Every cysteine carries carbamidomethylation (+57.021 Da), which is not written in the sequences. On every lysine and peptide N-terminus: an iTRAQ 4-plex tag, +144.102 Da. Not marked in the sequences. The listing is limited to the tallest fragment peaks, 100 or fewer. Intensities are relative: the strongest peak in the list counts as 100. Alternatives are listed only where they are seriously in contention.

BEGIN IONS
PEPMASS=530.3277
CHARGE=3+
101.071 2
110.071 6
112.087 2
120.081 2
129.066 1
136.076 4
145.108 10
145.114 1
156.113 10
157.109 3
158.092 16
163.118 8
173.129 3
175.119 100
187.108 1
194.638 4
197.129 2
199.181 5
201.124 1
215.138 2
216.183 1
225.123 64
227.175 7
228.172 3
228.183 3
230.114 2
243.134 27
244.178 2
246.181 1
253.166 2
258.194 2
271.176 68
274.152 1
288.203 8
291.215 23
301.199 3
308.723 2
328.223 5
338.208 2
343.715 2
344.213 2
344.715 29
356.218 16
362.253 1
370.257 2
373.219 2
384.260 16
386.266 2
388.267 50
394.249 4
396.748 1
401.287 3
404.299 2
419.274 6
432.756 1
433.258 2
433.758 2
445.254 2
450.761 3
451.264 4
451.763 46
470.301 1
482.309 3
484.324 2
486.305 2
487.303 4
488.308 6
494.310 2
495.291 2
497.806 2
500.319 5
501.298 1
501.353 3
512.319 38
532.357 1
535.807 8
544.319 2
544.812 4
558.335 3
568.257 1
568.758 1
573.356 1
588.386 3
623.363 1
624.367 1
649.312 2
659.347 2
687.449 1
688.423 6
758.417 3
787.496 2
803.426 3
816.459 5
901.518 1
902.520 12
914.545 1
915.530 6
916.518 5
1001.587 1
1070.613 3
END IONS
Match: VKGDVDVSLPK (prob. 0.99)
Mods: only the fixed ones; Elemental formula: C63[13C]9H125N16[15N]3O20; Precursor error: +3.2 ppm; Backbone bonds with an ion: 8 of 10; Protein match: AHNAK nucleoprotein (Ahnak, E9Q616); Species: Mus musculus; Neutral mass: 1587.961 Da; Stretches of unproven order: K2-D4
Marked peaks: tag ion (145.108); y2^2 (194.638); a1 (216.183); b1 (244.178); y1 (291.215); b4^2 (344.715); y2-H2O (370.257); y2 (388.267); b5^2 (394.249); int(KGD) (445.254); b6^2 (451.763); y3-NH3 (484.324); b7^2 (501.298); y3 (501.353); b8-H2O^2 (535.807); int(KGDV) (544.319); b8^2 (544.812); y4 (588.386); y5 (687.449); b4 (688.423); b5 (787.496); b6 (902.520); b7 (1001.587); b8-H2O (1070.613)

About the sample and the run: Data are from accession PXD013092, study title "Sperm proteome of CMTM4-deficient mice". Biological source: Mus musculus. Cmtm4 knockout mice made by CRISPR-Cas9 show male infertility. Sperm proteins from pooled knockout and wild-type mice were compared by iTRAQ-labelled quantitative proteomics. Sample details: material: sperm; itraq mix: Cmtm4 knockout and wild type. Protease: trypsin. Spectrometer: Q Exactive.